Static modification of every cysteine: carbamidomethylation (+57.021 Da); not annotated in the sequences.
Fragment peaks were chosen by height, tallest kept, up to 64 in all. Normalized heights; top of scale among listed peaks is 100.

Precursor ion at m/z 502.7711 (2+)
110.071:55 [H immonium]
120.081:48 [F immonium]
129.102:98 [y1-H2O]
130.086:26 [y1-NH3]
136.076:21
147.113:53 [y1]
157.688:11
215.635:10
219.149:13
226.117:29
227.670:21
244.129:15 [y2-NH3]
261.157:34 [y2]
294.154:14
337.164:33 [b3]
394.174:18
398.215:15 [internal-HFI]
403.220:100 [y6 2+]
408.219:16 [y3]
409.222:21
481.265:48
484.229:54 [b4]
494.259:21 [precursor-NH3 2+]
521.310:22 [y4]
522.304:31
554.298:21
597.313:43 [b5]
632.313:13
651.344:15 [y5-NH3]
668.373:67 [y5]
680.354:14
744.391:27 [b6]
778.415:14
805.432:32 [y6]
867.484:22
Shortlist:
  (+43.01)-GVHFIFNK | 85%
PTMs: carbamylation on the N-terminus
Elemental formula: C48H69N13O11
Calculated monoisotopic mass: 1003.5240 Da
Intensity explained: 71%
Bond coverage: 6 of 7
Protein: NADPH oxidase 2 (CYBB, P04839)
Species: Homo sapiens
Measured neutral mass: 1003.528 Da
Order not fixed by the main ion series: G1-V2

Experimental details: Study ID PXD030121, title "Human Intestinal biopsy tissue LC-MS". Organism of origin: Homo sapiens. Sample details: material: colon biopsy tissue; clinical group: severe ulcerative colitis; treatment: none (no infliximab history). Enzyme: trypsin. Acquisition details: instrument Orbitrap Exploris 480, fragmentation HCD.